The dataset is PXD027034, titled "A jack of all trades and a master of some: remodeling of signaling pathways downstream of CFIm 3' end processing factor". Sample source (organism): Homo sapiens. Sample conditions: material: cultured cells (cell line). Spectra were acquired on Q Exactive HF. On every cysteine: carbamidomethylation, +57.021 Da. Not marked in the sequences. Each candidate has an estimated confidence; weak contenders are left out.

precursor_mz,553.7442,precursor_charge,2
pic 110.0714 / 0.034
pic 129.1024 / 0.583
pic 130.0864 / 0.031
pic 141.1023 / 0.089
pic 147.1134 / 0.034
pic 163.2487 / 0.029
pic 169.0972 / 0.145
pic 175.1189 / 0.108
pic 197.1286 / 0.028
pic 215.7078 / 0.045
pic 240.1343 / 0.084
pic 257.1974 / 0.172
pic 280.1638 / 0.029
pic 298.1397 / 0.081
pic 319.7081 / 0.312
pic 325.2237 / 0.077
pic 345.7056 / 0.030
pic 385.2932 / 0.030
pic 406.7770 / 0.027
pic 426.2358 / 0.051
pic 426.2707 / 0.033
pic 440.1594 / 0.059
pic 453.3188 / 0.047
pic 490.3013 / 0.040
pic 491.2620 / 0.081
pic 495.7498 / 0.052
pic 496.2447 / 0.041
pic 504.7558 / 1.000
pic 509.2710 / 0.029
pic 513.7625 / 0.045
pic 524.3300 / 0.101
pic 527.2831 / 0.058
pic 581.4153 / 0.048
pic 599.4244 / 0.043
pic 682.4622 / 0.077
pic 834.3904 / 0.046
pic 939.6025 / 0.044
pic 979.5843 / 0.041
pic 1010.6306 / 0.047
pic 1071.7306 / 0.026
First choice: no reliable match
Neutral mass: 1105.474 Da